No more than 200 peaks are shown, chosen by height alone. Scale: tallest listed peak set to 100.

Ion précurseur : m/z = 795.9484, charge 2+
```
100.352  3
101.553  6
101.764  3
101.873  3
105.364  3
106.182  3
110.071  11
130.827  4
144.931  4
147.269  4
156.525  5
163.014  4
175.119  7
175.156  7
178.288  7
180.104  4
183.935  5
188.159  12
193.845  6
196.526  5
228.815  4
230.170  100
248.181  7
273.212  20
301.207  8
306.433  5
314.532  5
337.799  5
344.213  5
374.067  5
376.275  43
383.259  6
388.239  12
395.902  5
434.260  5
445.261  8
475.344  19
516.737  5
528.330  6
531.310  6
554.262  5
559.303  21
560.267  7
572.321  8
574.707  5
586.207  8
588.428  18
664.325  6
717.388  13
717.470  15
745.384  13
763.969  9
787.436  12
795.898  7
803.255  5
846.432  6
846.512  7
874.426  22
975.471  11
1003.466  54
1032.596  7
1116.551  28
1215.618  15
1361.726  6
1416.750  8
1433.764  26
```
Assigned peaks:
376.275  y1
475.344  y2
588.428  y3
717.470  y4
846.512  y5
1032.596  y6
301.207  b1
388.239  b2
445.261  b3
559.303  b4
745.384  b5
874.426  b6
1003.466  b7
1116.551  b8
1215.618  b9
273.212  a1
531.310  a4
717.388  a5
846.432  a6
975.471  a7
787.436  parent-NH3 2+
230.170  whole tag
Candidate peptides:
#1 (tmt)-ASGNWEELVK(tmt) (confidence 99%)
Modifications: a TMT 6/10/11-plex tag on the N-terminus and a TMT 6/10/11-plex tag on K10
Elemental formula: C66[13C]8H117N15[15N]2O21
Calculated monoisotopic mass: 1589.8819 Da
Backbone bonds with an ion: 9 of 9
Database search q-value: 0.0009
Observed mass: 1589.882 Da
Order not shown by the fragments: none

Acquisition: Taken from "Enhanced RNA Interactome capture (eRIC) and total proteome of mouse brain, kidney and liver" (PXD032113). The sample was taken from Mus musculus. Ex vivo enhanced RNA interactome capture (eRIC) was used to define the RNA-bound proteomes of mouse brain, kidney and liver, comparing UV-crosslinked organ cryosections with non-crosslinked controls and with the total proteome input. Conditions of this sample: strain: C57BL/6J; genotype: wild type. Protein cleavage by trypsin. The peptides were measured on Orbitrap Fusion Lumos.